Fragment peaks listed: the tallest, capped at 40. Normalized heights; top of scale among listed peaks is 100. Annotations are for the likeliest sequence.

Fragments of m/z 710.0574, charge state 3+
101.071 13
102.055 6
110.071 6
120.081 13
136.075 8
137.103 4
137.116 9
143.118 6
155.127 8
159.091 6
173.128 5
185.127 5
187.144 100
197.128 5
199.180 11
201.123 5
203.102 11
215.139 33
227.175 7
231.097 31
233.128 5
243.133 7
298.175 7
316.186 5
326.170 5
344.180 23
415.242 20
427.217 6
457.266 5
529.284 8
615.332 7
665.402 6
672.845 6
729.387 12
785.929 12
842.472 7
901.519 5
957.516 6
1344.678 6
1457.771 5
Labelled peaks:
m/z 187.144: a2
m/z 215.139: b2
m/z 231.097: internal TE
m/z 344.180: internal LTE
m/z 415.242: y3
m/z 101.071: Imm-Q
m/z 729.387: y12 2+
m/z 785.929: y13 2+
m/z 203.102: internal TE-CO
m/z 199.180: internal LI-CO
m/z 137.116: y1-H2O
m/z 155.127: y1
m/z 529.284: y4
m/z 136.075: Imm-Y
m/z 842.472: y14 2+
m/z 243.133: internal EL
m/z 615.332: y10 2+
m/z 227.175: internal LI
m/z 298.175: b3-H2O
m/z 672.845: y11 2+
m/z 957.516: y16 2+
m/z 110.071: Imm-H
m/z 427.217: b4-H2O
m/z 102.055: Imm-E
m/z 1344.678: y11
m/z 901.519: y7
m/z 326.170: internal LTE-H2O
m/z 457.266: internal LTEL
m/z 316.186: b3
m/z 1457.771: y12
m/z 197.128: b2-H2O
Leading candidate: TLTELILDAQEHVK[+8.0142]NPYK[+8.0142]
Est. probability: 0.99
Chemical formula: C83[13C]12H154N20[15N]4O30
Error: -2.0 ppm
Bonds covered: 11 of 17
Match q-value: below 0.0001
Protein match: Nucleolar transcription factor 1 (UBTF, P17480)
Stretches of unproven order: T1-L2, A9-E11, H12-K14, P16-Y17

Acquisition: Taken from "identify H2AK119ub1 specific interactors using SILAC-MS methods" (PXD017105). organism=Homo sapiens. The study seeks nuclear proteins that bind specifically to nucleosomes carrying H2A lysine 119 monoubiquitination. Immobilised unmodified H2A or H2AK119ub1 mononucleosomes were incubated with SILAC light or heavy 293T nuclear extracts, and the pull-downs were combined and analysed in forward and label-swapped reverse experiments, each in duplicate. Sample conditions: strain: HEK293T; material: nuclear extract pull-down; extract: mononucleosome pull-down, in-gel digest; bait: H2AK119ub1 mononucleosome and unmodified H2A mononucleosome mixed. The protease here was trypsin. Fragment spectra were generated by HCD and measured on Q Exactive.